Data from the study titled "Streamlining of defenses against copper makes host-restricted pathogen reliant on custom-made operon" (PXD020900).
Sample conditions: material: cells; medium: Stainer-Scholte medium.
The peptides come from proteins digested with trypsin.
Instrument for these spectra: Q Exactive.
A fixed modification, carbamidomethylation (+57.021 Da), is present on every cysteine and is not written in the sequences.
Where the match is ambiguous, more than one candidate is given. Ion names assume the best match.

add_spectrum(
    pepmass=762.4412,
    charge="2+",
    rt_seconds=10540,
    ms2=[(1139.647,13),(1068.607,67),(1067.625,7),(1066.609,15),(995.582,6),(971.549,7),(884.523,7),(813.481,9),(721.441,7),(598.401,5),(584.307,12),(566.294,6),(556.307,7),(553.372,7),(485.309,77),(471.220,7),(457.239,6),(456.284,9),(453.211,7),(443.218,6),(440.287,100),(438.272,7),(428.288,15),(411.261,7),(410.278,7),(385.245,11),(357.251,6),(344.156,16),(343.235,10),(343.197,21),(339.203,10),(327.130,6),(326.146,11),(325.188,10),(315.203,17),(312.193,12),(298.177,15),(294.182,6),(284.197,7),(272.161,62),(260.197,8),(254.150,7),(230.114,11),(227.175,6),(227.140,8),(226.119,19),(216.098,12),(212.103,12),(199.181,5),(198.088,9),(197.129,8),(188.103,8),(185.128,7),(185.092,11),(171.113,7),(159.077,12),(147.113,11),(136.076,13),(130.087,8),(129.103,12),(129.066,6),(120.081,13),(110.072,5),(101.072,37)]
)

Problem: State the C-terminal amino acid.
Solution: Residue: lysine (K).

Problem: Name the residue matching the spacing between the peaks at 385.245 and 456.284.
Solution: The residue mass of alanine (A) is 71.037, which matches the gap of 71.039.

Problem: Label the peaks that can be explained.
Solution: imm. Q = 101.072, y1-H2O = 129.103, y1-NH3 = 130.087, y1 = 147.113, b2 = 159.077, int. SAG-H2O = 198.088, int. SAG = 216.098, b3-H2O = 254.150, y2 = 260.197, b3 = 272.161, int. GLL = 284.197, int. LPQ = 339.203, a4 = 357.251, b4 = 385.245, a5 = 428.288, b5-H2O = 438.272, b5 = 456.284, int. PSAGSA = 471.220, y4 = 485.309, y8 = 813.481, y9 = 884.523, y10 = 971.549, y11 = 1068.607, y12 = 1139.647

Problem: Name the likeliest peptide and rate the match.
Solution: TGLLAPSAGSALPQIK, 99%